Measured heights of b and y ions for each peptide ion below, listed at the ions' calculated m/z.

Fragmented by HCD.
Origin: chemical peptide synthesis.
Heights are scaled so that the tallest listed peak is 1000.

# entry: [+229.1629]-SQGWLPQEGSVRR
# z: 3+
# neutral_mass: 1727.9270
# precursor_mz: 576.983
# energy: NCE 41
mass/charge,norm. int.,ion
166.114,10,y_2^2
175.119,530,y_1
259.164,10,y_4^2
287.675,170,y_5^2
317.202,120,b_1
352.196,30,y_6^2
416.225,40,y_7^2
430.288,20,y_3
445.261,220,b_2
464.752,390,y_8^2
502.282,1000,b_3
517.320,10,y_4
521.294,50,y_9^2
574.342,130,y_5
614.333,10,y_10^2
642.844,20,y_11^2
688.362,860,b_4
703.385,80,y_6
706.873,20,y_12^2
777.915,60,b_12^2
801.446,320,b_5
831.443,70,y_7
928.496,240,y_8
1026.557,20,b_7
1041.580,20,y_9
1398.721,20,b_11

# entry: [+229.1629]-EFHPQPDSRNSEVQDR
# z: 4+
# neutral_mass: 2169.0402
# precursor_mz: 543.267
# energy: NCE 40
mass/charge,norm. int.,ion
175.119,400,y_1
290.146,30,y_2
322.174,100,b_3^2
359.213,450,b_1
370.700,20,b_4^2
418.204,60,y_3
434.729,60,b_5^2
434.873,10,y_11^3
502.249,20,y_8^2
506.281,680,b_2
517.273,130,y_4
540.769,20,b_7^2
545.765,1000,y_9^2
603.279,70,y_10^2
643.340,500,b_3
646.315,40,y_5
651.805,610,y_11^2
715.835,80,y_12^2
733.348,60,y_6
764.361,160,y_13^2
847.390,110,y_7
868.451,20,b_5

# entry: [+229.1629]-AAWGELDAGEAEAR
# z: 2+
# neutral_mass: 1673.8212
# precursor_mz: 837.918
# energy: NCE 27
mass/charge,norm. int.,ion
175.119,190,y_1
246.156,620,y_2
301.207,390,b_1
372.244,460,b_2
375.199,30,y_3
446.236,250,y_4
558.324,270,b_3
575.278,20,y_5
615.345,60,b_4
632.300,70,y_6
703.337,1000,y_7
744.388,230,b_5
818.364,90,y_8
857.472,100,b_6
931.448,150,y_9
972.499,610,b_7
1043.536,70,b_8
1060.491,30,y_10
1100.557,30,b_9
1117.512,170,y_11
1229.600,90,b_10
1300.637,30,b_11
1303.591,120,y_12
1374.628,90,y_13
1429.680,110,b_12
1500.717,30,b_13

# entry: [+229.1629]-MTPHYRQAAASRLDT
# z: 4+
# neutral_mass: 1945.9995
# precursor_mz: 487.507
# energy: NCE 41
mass/charge,norm. int.,ion
120.066,90,y_1
235.092,30,y_2
339.183,50,b_6^3
348.689,120,b_4^2
361.211,440,b_1
367.196,20,y_7^2
381.869,130,b_7^3
405.548,90,b_8^3
429.227,40,b_9^3
430.220,50,b_5^2
452.906,20,b_10^3
462.258,1000,b_2
463.573,20,y_12^3
481.917,10,b_11^3
504.278,30,y_4
508.271,180,b_6^2
533.951,10,b_12^3
544.794,40,y_10^2
559.311,40,b_3
572.300,120,b_7^2
591.310,160,y_5
607.819,90,b_8^2
609.988,20,b_14^3
626.326,240,y_11^2
643.337,70,b_9^2
662.347,210,y_6
678.856,40,b_10^2
694.855,110,y_12^2
696.370,70,b_4
722.372,30,b_11^2
733.384,80,y_7
743.381,40,y_13^2
804.421,40,y_8
859.433,20,b_5
932.480,30,y_9

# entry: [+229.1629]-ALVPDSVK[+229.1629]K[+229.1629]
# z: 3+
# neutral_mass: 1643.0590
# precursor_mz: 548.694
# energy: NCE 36
mass/charge,norm. int.,ion
301.207,180,b_1
367.270,40,y_2^2
376.276,120,y_1
414.291,340,b_2
416.805,20,y_3^2
460.321,1000,y_4^2
513.360,420,b_3
517.834,10,y_5^2
566.361,670,y_6^2
615.895,160,y_7^2
634.903,60,b_8^2
672.437,130,y_8^2
725.440,290,b_5
733.534,40,y_2
812.472,20,b_6
919.634,30,y_4
1131.714,170,y_6

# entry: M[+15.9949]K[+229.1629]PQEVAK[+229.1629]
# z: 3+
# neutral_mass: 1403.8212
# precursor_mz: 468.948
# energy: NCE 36
mass/charge,norm. int.,ion
253.154,33,b_2^2
301.680,55,b_3^2
365.710,33,b_4^2
376.276,561,y_1
430.231,99,b_5^2
447.313,1000,y_2
450.771,88,y_6^2
479.765,22,b_6^2
505.301,714,b_2
546.381,549,y_3
629.400,33,y_7^2
675.424,494,y_4
803.482,110,y_5
859.455,22,b_5
900.535,66,y_6

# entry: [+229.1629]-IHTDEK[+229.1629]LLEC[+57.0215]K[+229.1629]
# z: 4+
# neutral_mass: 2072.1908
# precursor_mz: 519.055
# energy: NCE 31
mass/charge,norm. int.,ion
240.660,70,b_2^2
268.657,60,y_2^2
291.184,70,b_3^2
333.178,30,y_3^2
343.254,340,b_1
348.698,170,b_4^2
376.276,230,y_1
389.720,20,y_4^2
394.901,880,b_6^3
413.219,120,b_5^2
432.596,1000,b_7^3
470.290,240,b_8^3
480.313,160,b_2
513.305,290,b_9^3
536.306,580,y_2
566.648,20,b_10^3
581.361,10,b_3
591.848,170,b_6^2
624.891,80,y_6^2
648.390,210,b_7^2
665.349,770,y_3
689.412,100,y_7^2
696.388,30,b_4
704.932,130,b_8^2
746.926,120,y_8^2
769.453,70,b_9^2
778.433,240,y_4
797.450,60,y_9^2
891.517,40,y_5

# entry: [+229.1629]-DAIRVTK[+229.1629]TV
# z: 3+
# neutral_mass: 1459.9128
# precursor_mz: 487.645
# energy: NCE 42
mass/charge,norm. int.,ion
118.086,40,y_1
219.134,120,y_2
343.213,370,b_4^2
345.197,520,b_1
392.748,20,b_5^2
416.234,1000,b_2
443.271,30,b_6^2
466.808,30,y_6^2
523.350,60,y_7^2
529.318,480,b_3
558.869,460,y_8^2
576.392,250,y_3
677.440,370,y_4
776.508,180,y_5
885.536,60,b_6

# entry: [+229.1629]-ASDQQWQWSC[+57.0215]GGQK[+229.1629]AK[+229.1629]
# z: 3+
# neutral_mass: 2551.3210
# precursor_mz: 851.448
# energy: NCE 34
mass/charge,norm. int.,ion
301.207,250,b_1
376.276,438,y_1
388.239,188,b_2
402.789,125,y_3^2
447.313,312,y_2
495.329,125,y_5^2
503.266,1000,b_3
523.840,250,y_6^2
603.855,188,y_7^2
631.325,250,b_4
647.371,375,y_8^2
740.411,500,y_9^2
759.383,750,b_5
804.440,250,y_10^2
804.571,125,y_3
897.480,312,y_11^2
945.463,312,b_6
961.509,125,y_12^2
1025.538,250,y_13^2
1046.672,125,y_6
1053.515,125,b_14^2
1073.521,312,b_7
1089.034,62,b_15^2
1126.568,62,y_15^2
1206.703,125,y_7
1259.601,62,b_8
1293.735,188,y_8
1346.633,62,b_9
1479.814,125,y_9

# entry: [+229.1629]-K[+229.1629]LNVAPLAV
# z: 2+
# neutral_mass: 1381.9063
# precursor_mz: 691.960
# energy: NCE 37
mass/charge,norm. int.,ion
189.123,40,y_2
302.207,20,y_3
399.260,100,y_4
457.315,360,b_4^2
470.297,10,y_5
492.834,1000,b_5^2
541.360,200,b_6^2
587.428,50,b_1
597.902,320,b_7^2
633.421,90,b_8^2
700.512,20,b_2
814.555,110,b_3
913.624,120,b_4
984.661,180,b_5

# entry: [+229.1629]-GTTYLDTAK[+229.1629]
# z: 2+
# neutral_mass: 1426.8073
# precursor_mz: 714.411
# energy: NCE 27
mass/charge,norm. int.,ion
287.192,100,b_1
376.276,270,y_1
388.239,130,b_2
447.313,140,y_2
489.287,150,b_3
548.361,1000,y_3
652.350,180,b_4
663.387,220,y_4
765.434,170,b_5
776.472,150,y_5
880.461,610,b_6
939.535,90,y_6
981.509,60,b_7
1040.583,70,y_7
1052.546,80,b_8

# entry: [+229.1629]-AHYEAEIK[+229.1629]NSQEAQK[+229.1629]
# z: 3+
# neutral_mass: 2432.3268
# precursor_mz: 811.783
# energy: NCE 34
mass/charge,norm. int.,ion
301.207,792,b_1
376.276,812,y_1
438.266,1000,b_2
504.334,438,y_2
575.371,792,y_3
601.330,438,b_3
695.906,479,y_8^2
700.901,833,b_8^2
704.414,354,y_4
730.372,542,b_4
752.448,792,y_9^2
757.922,562,b_9^2
801.438,375,b_10^2
816.970,333,y_10^2
852.488,542,y_11^2
917.010,646,y_12^2
919.505,292,y_6
929.989,625,b_12^2
965.507,292,b_13^2
998.541,875,y_13^2
1029.536,229,b_14^2
1033.548,354,y_7
1067.071,812,y_14^2